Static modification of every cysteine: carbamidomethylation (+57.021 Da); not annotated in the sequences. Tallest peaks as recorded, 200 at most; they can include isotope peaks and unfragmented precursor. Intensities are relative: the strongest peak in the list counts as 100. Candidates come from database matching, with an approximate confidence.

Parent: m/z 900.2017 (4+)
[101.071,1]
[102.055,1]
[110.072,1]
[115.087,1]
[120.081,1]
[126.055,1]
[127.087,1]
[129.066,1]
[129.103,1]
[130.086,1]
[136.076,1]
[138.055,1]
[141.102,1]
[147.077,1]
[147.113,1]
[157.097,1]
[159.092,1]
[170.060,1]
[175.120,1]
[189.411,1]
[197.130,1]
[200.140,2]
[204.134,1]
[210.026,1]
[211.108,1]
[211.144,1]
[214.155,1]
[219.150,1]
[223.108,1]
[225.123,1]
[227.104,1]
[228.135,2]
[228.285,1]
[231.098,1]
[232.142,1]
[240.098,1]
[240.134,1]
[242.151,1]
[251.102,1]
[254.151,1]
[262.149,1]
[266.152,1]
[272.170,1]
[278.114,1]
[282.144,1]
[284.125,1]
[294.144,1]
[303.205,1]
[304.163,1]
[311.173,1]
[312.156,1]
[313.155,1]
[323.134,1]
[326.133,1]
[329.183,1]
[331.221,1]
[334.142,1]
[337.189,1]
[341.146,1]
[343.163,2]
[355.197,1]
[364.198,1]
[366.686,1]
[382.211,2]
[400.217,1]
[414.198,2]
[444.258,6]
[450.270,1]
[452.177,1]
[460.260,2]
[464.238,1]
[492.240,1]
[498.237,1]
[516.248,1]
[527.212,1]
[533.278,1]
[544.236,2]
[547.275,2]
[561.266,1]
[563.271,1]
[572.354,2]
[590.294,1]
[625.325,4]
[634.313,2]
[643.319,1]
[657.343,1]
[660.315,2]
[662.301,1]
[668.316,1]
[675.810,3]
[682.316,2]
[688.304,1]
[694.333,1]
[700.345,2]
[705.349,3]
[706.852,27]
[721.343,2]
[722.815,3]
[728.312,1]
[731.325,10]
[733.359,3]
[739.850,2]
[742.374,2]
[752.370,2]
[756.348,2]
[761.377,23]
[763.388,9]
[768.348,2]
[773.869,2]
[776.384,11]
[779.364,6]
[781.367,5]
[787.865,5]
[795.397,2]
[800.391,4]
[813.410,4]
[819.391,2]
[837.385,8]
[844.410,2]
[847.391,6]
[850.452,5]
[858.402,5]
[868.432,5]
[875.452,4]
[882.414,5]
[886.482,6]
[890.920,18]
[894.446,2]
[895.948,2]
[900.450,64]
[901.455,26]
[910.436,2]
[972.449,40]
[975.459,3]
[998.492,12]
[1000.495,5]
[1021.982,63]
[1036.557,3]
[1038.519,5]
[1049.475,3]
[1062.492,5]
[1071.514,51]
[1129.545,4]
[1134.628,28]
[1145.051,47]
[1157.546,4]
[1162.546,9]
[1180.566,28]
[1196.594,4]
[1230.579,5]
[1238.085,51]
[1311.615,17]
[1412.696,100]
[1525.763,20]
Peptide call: QLSAPPSSAGKPCSSNYQIVLPGEQDQWKPATR (possible, 60%)
Precursor neutral mass: 3596.778 Da
Interpreted peaks: 101.07 a1, 102.06 imm(E), 136.08 imm(Y), 159.09 imm(W), 175.12 y1, 214.16 a2, 225.12 b2-NH3, 242.15 b2, 266.15 int APP, 282.14 int PPS, 284.13 int PGE, 311.17 b3-H2O, 312.16 b3-NH3, 329.18 b3, 343.16 int PSSA, 382.21 b4-H2O, 400.22 b4, 444.26 y4, 452.18 int SSNY, 527.21 int PGEQD, 572.35 y5, 706.85 y12++, 763.39 y13++, 895.95 prec-NH3++++, 1230.58 y21-NH3++, 1412.70 y12

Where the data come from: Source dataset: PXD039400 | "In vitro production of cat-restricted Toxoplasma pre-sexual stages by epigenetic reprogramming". Organisms in this study: Homo sapiens and Toxoplasma gondii RH. Experimental condition: strain: RH AP2XII-1 mAID / AP2XI-2 mAID; material: infected human foreskin fibroblast cells; genotype: AP2XII-1 and AP2XI-2 conditional double knockdown (auxin-inducible degron); treatment: indole-3-acetic acid (AP2 depletion); time: 48 h; medium: DMEM with 10% fetal bovine serum. Enzymatic digestion was performed using trypsin. Acquisition was done on Q Exactive HF.